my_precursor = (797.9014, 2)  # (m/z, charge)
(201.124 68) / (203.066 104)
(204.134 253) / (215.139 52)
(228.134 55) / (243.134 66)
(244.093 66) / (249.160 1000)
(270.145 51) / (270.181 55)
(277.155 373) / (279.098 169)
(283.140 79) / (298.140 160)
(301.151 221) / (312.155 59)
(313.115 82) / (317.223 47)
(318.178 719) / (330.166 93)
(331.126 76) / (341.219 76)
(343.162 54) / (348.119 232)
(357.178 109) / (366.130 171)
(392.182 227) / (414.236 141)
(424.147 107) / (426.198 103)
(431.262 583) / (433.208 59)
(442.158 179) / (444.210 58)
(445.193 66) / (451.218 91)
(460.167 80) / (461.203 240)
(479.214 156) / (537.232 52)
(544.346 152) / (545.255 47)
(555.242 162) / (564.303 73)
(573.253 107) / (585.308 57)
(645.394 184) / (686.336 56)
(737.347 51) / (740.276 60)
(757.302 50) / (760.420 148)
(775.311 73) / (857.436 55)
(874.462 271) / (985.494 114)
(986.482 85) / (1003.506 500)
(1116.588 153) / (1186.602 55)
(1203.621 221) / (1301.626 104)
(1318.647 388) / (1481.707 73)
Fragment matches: 204.134 y2 +GK, 318.178 y3 +N, 431.262 y4 +I, 544.346 y5 +I, 645.394 y6 +T, 760.420 y7 +D, 874.462 y8 +N, 1003.506 y9 +E, 1116.588 y10 +I, 1203.621 y11 +S, 1318.647 y12 +D, 1481.707 y13 +Y, 277.155 b2 +IY, 392.182 b3 +D, 479.214 b4 +S, 301.151 y3-NH3, 414.236 y4-NH3, 857.436 y8-NH3, 985.494 y9-H2O, 986.482 y9-NH3, 1186.602 y11-NH3, 1301.626 y12-NH3, 461.203 b4-H2O, 249.160 a2, 451.218 a4, 201.124 internal SI, 203.066 internal DS, 215.139 internal TI, 228.134 internal IN, 243.134 internal IE, 244.093 internal EN, 279.098 internal YD, 312.155 internal SIE-H2O, 313.115 internal NDT-H2O, 330.166 internal SIE, 331.126 internal NDT, 341.219 internal IIN, 348.119 internal YDS-H2O, 357.178 internal IEN, 366.130 internal YDS, 444.210 internal SIEN, 445.193 internal DSIE, 460.167 internal ENDT
Proposed peptides:
- IYDSIENDTIINGK [0.99]
Elemental formula: C69H111N17O26
Theoretical neutral mass: 1593.7886 Da
Precursor error: -0.2 ppm
Explained intensity: 83%
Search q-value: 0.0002
Protein match: 30S ribosomal protein S1 (rpsA, Q8KFN4)
Protein's organism: Chlorobaculum tepidum
Precursor neutral mass: 1593.788 Da
Stretches of unproven order: G13-K14

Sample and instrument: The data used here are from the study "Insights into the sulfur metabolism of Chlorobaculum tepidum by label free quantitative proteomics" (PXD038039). Species of origin: Chlorobaculum tepidum TLS. Sample conditions: material: extracellular sulfur globules; time: 20 hours post incubation. The peptides come from proteins digested with trypsin. Peptides were fragmented with HCD.